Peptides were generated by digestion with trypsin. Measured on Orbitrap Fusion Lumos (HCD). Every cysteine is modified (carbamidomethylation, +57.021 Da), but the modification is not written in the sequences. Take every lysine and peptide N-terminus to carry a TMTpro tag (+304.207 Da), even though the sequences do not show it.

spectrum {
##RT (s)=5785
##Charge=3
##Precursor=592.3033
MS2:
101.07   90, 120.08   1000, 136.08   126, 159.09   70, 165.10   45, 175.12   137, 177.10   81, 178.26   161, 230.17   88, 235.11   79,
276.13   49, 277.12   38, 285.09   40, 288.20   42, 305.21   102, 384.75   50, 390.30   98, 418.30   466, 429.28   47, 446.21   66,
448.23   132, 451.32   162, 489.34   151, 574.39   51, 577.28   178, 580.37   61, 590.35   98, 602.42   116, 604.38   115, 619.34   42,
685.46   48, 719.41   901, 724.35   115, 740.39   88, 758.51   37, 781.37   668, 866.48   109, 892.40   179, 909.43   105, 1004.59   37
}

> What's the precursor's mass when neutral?
In daltons, 1773.888, from (m/z − 1.00728) × 3.

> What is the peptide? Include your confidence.
1. LWDFQGFECIR (confidence 99%)

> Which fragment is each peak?
Imm-Q = 101.07 | Imm-F = 120.08 | Imm-W = 159.09 | y1 = 175.12 | FQ internal = 276.13 | FE internal = 277.12 | y2 = 288.20 | tag ion = 305.21 | a1 = 390.30 | b1 = 418.30 | y7-H2O²⁺ = 446.21 | y3 = 448.23 | y4 = 577.28 | b2 = 604.38 | b3 = 719.41 | y5 = 724.35 | y6 = 781.37 | b4 = 866.48 | y7-NH3 = 892.40 | y7 = 909.43

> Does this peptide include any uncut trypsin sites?
None.